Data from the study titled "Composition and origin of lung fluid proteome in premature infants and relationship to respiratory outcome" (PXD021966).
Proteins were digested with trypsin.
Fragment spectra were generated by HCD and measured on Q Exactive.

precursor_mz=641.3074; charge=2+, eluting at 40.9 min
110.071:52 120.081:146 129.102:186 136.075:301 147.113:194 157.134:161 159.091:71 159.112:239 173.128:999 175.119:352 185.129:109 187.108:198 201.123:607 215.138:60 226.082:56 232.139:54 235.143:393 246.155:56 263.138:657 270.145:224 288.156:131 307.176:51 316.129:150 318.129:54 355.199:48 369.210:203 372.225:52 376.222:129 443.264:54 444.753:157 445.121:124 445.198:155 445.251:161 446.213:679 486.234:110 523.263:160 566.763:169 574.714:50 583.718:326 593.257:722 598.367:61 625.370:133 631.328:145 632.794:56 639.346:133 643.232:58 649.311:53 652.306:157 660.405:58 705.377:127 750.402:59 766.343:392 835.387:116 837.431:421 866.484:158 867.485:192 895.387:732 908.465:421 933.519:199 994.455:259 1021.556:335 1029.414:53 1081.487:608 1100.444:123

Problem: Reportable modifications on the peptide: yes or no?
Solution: Negative.

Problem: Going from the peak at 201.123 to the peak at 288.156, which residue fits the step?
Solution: The peaks are 87.033 apart, matching serine (S) with residue mass 87.032.

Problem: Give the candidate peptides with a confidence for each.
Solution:
  SLSVENENYAR (almost certain)

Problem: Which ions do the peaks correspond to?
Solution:
- 136.075: Imm-Y
- 173.128: a2+
- 175.119: y1+
- 201.123: b2+
- 246.155: y2+
- 270.145: b3-H2O+
- 288.156: b3+
- 369.210: b4-H2O+
- 523.263: y4+
- 632.794: p-NH3++
- 652.306: y5+
- 766.343: y6+
- 895.387: y7+
- 994.455: y8+
- 1081.487: y9+

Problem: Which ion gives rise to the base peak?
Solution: The ion at m/z 173.128 is a2+, corresponding to the first 2 residues (SL), charge 1+, minus CO.